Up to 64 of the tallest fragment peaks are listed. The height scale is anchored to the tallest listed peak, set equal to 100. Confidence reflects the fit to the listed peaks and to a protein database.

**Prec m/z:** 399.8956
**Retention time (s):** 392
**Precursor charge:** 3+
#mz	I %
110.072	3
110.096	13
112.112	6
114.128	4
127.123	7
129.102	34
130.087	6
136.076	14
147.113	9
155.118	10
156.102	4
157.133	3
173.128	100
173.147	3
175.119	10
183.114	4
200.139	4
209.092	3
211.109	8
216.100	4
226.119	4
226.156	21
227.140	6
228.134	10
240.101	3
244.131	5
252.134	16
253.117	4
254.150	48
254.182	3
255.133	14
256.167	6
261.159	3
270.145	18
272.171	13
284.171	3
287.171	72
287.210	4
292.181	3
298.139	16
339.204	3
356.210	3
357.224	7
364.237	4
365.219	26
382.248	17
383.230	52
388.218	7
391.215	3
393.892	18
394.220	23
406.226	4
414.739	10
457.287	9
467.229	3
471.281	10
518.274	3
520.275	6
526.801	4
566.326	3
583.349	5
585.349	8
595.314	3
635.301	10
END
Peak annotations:
  175.119 y1+
  272.171 y2+
  457.287 y4+
  585.349 y5+
  357.224 y6++
  414.739 y7++
  471.281 y8++
  406.226 y7-NH3++
  526.801 y9-NH3++
  240.101 b2-NH3+
  467.229 b4-H2O+
  595.314 b5-H2O+
  393.892 precursor-H2O+++
  394.220 precursor-NH3+++
Peptide call: QQLDKQGKPR
Posterior probability: 99%
Competing matches: -
Precursor mass error: +2.0 ppm; Matched intensity: 16%; Backbone bonds with an ion: 7 of 9; Species: Akkermansia muciniphila

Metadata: Taxon: Akkermansia muciniphila ATCC BAA-835. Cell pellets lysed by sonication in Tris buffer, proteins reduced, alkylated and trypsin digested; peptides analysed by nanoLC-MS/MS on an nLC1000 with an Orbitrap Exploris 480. Experimental condition: strain: MucT (ATCC BAA-835); material: cells; medium: basal medium; treatment: vehicle control; time: 21 h. Enzyme: trypsin. The spectra come from Orbitrap Exploris 480, and fragmentation was by HCD.